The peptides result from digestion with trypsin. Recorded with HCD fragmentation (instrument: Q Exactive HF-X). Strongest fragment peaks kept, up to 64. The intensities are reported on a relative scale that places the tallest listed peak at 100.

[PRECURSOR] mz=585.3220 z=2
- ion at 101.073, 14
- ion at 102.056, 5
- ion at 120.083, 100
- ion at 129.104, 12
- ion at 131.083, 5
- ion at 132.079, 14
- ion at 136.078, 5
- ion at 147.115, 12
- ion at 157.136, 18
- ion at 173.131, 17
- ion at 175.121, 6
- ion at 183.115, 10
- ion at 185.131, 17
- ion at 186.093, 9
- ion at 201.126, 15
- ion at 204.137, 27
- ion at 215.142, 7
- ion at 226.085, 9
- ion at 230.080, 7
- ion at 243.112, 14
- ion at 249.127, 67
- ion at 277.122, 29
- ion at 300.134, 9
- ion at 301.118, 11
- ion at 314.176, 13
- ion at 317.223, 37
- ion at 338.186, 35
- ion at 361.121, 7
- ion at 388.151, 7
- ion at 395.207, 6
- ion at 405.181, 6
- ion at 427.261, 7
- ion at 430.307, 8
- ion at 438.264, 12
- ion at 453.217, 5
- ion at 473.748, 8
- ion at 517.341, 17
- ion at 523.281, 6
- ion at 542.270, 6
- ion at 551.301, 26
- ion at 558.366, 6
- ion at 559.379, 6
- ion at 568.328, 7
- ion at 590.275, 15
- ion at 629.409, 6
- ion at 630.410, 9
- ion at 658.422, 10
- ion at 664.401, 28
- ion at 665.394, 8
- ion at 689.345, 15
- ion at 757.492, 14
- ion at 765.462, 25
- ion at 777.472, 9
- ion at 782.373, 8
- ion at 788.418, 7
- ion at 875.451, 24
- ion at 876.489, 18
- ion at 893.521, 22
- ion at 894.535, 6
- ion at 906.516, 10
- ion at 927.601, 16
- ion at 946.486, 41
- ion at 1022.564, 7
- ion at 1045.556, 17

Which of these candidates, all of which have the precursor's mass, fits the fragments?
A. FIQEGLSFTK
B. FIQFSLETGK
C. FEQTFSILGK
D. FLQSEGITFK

C, FEQTFSILGK. Count the b and y ions that match: 2 for A, 3 for B, 10 for C and 2 for D.

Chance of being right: 99%
Explained peaks: 147.115 is y1, 204.137 is y2, 317.223 is y3, 430.307 is y4, 517.341 is y5, 765.462 is y7, 893.521 is y8, 1022.564 is y9, 277.122 is b2, 405.181 is b3, 129.104 is y1-18, 876.489 is y8-17, 388.151 is b3-17, 249.127 is a2, 173.131 is internal SI-28, 183.115 is internal SI-18, 201.126 is internal SI, 101.073 is imm Q, 102.056 is imm E, 120.083 is imm F